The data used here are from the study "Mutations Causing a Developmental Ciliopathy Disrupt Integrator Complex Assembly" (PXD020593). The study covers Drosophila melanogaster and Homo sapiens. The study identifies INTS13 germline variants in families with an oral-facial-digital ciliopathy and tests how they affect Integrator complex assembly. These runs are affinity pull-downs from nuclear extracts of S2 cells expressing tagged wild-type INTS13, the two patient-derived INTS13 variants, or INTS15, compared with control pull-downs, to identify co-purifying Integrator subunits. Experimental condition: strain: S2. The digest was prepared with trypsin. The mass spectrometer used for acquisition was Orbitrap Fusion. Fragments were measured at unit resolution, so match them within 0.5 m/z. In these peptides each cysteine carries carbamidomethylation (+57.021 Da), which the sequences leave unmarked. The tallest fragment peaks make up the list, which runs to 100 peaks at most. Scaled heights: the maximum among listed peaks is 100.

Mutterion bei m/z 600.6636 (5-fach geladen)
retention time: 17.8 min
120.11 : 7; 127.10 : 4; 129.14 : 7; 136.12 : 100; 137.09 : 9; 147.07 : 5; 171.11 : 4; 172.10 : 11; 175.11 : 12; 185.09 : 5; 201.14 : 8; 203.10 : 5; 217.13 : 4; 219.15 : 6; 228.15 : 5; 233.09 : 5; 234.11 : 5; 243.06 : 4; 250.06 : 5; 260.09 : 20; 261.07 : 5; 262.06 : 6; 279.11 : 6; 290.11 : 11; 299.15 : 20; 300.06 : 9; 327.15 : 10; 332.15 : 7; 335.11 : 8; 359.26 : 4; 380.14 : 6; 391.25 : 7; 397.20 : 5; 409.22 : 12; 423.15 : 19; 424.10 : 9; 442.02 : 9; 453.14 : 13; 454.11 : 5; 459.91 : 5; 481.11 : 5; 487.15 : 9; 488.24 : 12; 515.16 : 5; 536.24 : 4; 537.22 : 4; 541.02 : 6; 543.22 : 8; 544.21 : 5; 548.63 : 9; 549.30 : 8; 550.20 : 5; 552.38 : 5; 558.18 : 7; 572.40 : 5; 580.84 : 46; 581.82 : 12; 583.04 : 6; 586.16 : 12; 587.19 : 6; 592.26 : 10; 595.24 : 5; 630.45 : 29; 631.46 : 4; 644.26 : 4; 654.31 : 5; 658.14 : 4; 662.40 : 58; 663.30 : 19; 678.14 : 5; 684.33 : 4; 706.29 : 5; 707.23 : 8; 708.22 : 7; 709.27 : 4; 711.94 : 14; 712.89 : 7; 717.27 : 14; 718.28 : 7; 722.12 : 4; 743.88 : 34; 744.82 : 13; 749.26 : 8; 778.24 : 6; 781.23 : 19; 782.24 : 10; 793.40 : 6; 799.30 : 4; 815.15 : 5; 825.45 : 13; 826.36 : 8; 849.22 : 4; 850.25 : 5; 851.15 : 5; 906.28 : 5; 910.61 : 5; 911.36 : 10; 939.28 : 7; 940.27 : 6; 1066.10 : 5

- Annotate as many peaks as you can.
  immonium Y (136.12), y1 (175.11), b2 (260.09), y3 (409.22), b3 (423.15), y8²⁺ (488.24), y10²⁺ (580.84), b4 (586.16), b4 13C (587.19), y11²⁺ (662.40), y5 (684.33), y12²⁺ (743.88), b5 (749.26), y13²⁺ (825.45), y15²⁺ or b14-H2O²⁺ (911.36)

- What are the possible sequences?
    VCYYYDSDIGNYYYGQGHPM(ox)KPHR 0.99

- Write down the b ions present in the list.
  b2, b3, b4 and b5.

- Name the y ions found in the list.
  y1, y3, y5, y8, y10, y11, y12 and y13.

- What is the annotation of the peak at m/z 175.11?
  Peak at m/z 175.11, assigned y1: the last residue (R), charge 1+.

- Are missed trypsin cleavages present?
  No missed cleavages.